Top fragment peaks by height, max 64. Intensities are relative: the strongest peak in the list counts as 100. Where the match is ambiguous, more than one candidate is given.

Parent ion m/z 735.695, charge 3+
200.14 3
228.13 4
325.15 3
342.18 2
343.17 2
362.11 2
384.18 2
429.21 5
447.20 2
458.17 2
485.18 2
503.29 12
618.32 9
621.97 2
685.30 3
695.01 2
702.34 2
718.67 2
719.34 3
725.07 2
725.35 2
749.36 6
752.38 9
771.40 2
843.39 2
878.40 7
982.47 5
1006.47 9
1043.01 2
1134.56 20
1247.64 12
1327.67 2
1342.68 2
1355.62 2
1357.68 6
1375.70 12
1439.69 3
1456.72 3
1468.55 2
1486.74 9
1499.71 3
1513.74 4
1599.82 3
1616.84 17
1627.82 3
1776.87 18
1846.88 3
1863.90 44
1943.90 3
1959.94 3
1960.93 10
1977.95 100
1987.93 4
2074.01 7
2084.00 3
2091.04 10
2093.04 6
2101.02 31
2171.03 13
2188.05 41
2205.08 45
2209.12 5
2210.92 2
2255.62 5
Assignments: 503.29 = y4; 618.32 = y5 +D; 749.36 = y6 +M; 878.40 = y7 +E; 1006.47 = y8 +Q; 1134.56 = y9 +K; 1247.64 = y10 +L; 1375.70 = y11 +Q; 752.38 = y12^2 +Q; 1616.84 = y13 +L; 1776.87 = y14 +C(cam); 1863.90 = y15 +S; 621.97 = y15^3; 1977.95 = y16 +N; 2091.04 = y17 +L; 228.13 = b2 +NL; 342.18 = b3 +N; 429.21 = b4 +S; 1327.67 = b11; 1456.72 = b12 +E; 1357.68 = y11-18; 1486.74 = y12-17; 1599.82 = y13-17; 1846.88 = y15-17; 1959.94 = y16-18; 1960.93 = y16-17; 2074.01 = y17-17; 325.15 = b3-17; 685.30 = b6-17; 1439.69 = b12-17; 843.39 = b14-17^2; 200.14 = a2; 2205.08 = precursor; 362.11 = NSC(cam) internal
Candidate: NLNSC(cam)LQQLKQEMDSLQR (99%)
Elemental formula: C89H153N29O32S2
Explained intensity: 72%
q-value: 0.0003
Measured neutral mass: 2204.063 Da
Residues whose order the peaks leave open: S15-R18

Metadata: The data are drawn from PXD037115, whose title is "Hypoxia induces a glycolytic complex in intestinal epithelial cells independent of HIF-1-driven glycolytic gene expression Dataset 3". Sample origin: Homo sapiens. Experimental condition: strain: Caco-2; material: cells. Enzymatic digestion was performed using trypsin. Recorded on Q Exactive. Fragment m/z values are singly charged equivalents where a charge could be assigned, and as recorded otherwise.